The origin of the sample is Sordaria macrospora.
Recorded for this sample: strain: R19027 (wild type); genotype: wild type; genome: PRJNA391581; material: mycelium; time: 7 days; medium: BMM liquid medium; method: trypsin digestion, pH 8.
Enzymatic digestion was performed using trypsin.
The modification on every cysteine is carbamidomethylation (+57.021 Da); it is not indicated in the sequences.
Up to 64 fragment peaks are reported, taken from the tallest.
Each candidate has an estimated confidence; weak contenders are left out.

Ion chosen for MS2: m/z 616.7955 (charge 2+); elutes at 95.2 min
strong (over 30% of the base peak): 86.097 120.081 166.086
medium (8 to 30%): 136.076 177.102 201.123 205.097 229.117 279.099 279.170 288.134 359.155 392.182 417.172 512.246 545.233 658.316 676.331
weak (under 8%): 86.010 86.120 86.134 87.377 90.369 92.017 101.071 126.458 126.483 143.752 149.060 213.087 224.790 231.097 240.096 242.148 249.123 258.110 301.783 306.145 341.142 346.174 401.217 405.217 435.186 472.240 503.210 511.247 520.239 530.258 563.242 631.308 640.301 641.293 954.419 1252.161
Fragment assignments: 166.086 y1 +F | 279.170 y2 +I | 205.097 b2 +GF | 306.145 b3 +T | 435.186 b4 +E | 563.242 b5 +Q | 676.331 b6 +I | 954.419 b8 +YD | 288.134 b3-H2O | 417.172 b4-H2O | 545.233 b5-H2O | 658.316 b6-H2O | 177.102 a2 | 201.123 internal-DI-CO | 213.087 internal-TE-H2O | 229.117 internal-DI | 231.097 internal-TE | 240.096 internal-EQ-H2O | 242.148 internal-QI | 249.123 internal-FT | 258.110 internal-EQ | 279.099 internal-YD | 359.155 internal-TEQ | 392.182 internal-IYD | 472.240 internal-TEQI | 520.239 internal-QIYD | 86.097 imm. L/I | 101.071 imm. Q | 120.081 imm. F | 136.076 imm. Y
Peptide: GFTEQIYDIF
Estimated confidence: very high, 99%
PTMs: none
Calculated mass: 1231.5761 Da
Error: +0.3 ppm
Intensity explained: 89%
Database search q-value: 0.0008
From protein: ATP-dependent RNA helicase eIF4A (SMACR_00367, A0A8S8ZRD4)
Position in protein: 182-191